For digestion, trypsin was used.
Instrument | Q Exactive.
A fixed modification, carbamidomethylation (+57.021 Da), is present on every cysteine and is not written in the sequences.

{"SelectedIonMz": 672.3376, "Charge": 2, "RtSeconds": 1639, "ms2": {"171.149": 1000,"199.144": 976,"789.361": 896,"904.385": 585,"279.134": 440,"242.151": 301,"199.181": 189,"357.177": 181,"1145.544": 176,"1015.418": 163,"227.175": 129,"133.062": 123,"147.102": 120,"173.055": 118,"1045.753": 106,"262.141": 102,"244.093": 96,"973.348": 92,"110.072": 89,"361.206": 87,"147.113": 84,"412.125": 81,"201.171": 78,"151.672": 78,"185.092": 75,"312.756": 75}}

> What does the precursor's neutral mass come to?
1342.661 Da, from (m/z − 1.00728) × 2.

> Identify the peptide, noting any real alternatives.
VVIQDPSDEVDK - 0.99

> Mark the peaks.
mz,ion
147.113,y1
171.149,a2
185.092,internal PS
199.144,b2
242.151,internal IQ
244.093,internal QD
262.141,y2
357.177,internal IQD
361.206,y3
789.361,y7
904.385,y8
1015.418,y9-17
1145.544,y10